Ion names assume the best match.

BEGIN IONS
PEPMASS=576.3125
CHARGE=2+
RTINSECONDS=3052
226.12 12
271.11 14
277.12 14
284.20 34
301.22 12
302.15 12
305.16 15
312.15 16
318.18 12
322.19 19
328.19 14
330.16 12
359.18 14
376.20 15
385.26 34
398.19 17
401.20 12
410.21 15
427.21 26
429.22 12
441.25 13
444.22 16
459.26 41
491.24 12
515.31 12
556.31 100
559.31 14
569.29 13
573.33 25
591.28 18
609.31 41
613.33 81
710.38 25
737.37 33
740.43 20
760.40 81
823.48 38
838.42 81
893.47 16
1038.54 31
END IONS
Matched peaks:
| m/z | ion |
|---|---|
| 322.19 | y2 +FR |
| 609.31 | y4 +TW |
| 305.16 | y4^2+ |
| 737.37 | y5 +Q |
| 838.42 | y6 +T |
| 1038.54 | y8 +SL |
| 491.24 | y3-17 |
Match: LSLTQTWFR
ID confidence: 99%
Runners-up: -
Chemical formula: C54H82N14O14 | Monoisotopic mass: 1150.6135 Da | Error: -2.6 ppm | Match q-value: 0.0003 | Precursor neutral mass: 1150.610 Da | Order taken from the database: S2-L3, T6-W7, F8-R9

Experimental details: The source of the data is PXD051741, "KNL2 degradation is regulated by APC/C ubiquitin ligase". Species: Arabidopsis thaliana. Sample details: extract: IgG bead affinity purification, in-gel tryptic digest. Proteins were subjected to digestion with trypsin. The instrument was maXis.